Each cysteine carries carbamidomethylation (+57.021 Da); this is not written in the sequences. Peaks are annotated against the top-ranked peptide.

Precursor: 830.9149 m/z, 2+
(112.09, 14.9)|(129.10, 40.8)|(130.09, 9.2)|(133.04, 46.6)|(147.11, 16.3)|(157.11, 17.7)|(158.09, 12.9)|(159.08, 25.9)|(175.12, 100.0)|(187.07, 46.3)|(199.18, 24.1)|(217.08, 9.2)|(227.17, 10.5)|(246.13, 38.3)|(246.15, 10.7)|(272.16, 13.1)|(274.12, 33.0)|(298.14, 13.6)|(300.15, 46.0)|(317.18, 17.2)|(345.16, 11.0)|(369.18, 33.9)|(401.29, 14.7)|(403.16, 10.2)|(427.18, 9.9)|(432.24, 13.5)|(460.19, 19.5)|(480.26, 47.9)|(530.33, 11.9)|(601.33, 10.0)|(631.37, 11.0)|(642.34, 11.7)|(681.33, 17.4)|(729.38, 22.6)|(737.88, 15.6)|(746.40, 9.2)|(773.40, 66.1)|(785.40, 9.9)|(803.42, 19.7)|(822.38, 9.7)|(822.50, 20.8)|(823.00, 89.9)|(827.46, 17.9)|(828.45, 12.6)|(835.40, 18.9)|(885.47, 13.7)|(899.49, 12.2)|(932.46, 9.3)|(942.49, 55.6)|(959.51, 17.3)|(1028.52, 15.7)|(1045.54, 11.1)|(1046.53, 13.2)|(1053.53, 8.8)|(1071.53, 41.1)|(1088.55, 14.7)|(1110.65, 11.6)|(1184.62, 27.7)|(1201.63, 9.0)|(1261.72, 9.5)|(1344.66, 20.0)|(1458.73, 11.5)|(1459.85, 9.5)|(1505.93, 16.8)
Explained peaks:
175.12	y1 +R
246.15	y2 +A
432.24	y3 +W
746.40	y6 +SAR
959.51	y9 +GGV
480.26	y9²⁺
1088.55	y10 +E
1201.63	y11 +L
601.33	y11²⁺
681.33	y12²⁺ +C
737.88	y13²⁺ +L
773.40	y14²⁺ +A
187.07	b2 +DA
300.15	b3 +L
460.19	b4 +C
157.11	y1-H2O
158.09	y1-NH3
642.34	y5-NH3
729.38	y6-NH3
827.46	y7-H2O
828.45	y7-NH3
885.47	y8-NH3
942.49	y9-NH3
1071.53	y10-NH3
1184.62	y11-NH3
1344.66	y12-NH3
159.08	a2
272.16	a3
246.13	LC-CO internal
274.12	LC internal
345.16	ALC internal
403.16	CLE internal
112.09	imm(R-NH3)
133.04	imm(C(cam))
ID: DALCLEGGVSARWAR (confidence 0.99)
Calculated monoisotopic mass: 1659.8151 Da
Error: +0.1 ppm
Intensity explained: 63%
Bonds covered: 10 of 14
Measured neutral mass: 1659.815 Da
Order not fixed by the main ion series: G7-V9, S10-R12

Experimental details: Experimental condition: run type: standard. Fragmentation mode: HCD. Source: synthetic peptides.